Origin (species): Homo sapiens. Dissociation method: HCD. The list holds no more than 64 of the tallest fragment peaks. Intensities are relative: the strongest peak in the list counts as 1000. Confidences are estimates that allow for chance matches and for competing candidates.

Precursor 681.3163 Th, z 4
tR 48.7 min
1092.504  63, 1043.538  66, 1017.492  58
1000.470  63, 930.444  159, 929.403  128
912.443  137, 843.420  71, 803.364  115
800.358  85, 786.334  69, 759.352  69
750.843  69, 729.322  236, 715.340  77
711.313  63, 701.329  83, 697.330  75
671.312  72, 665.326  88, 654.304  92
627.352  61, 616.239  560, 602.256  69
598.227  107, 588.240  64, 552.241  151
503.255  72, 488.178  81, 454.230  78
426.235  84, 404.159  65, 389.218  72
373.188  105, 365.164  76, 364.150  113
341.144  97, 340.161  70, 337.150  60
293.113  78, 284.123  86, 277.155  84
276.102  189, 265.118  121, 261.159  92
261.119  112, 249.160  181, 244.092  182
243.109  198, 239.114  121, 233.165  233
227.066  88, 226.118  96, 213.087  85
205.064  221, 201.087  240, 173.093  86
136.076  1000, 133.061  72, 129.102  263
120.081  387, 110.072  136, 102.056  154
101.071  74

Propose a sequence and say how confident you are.
M[+15.9949]GAPDAGLAEYLFDTHTLGNENKQN
How sure: 0.99

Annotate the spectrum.
133.06 -> y1; 261.12 -> y2; 389.22 -> y3; 503.26 -> y4; 803.36 -> y7; 1017.49 -> y9; 759.35 -> y13^2+; 205.06 -> b2; 276.10 -> b3; 488.18 -> b5; 616.24 -> b7; 729.32 -> b8; 800.36 -> b9; 929.40 -> b10; 243.11 -> y2-H2O; 244.09 -> y2-NH3; 365.16 -> y6-NH3^2+; 786.33 -> y7-NH3; 1000.47 -> y9-NH3; 750.84 -> y13-NH3^2+; 552.24 -> b7-CH4SO; 598.23 -> b7-H2O; 665.33 -> b8-CH4SO; 711.31 -> b8-H2O; 588.24 -> a7; 701.33 -> a8; 173.09 -> internal-AE-CO; 201.09 -> internal-AE; 213.09 -> internal-PD; 226.12 -> internal-GAP; 233.17 -> internal-LF-CO; 239.11 -> internal-TH; 249.16 -> internal-YL-CO; 261.16 -> internal-LF; 265.12 -> internal-EY-CO; 277.16 -> internal-YL; 284.12 -> internal-APD; 293.11 -> internal-EY; 340.16 -> internal-THT; 341.14 -> internal-GAPD; 364.15 -> internal-AEY; 454.23 -> internal-PDAGL; 101.07 -> Q immonium; 102.06 -> E immonium; 110.07 -> H immonium; 120.08 -> F immonium; 136.08 -> Y immonium

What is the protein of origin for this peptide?
Ferritin, mitochondrial (FTMT, Q8N4E7), residues 218 to 242.

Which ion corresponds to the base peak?
Identity of m/z 136.076: Y immonium - the immonium ion of tyrosine.

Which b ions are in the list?
b2, b3, b5, b7, b8, b9 and b10.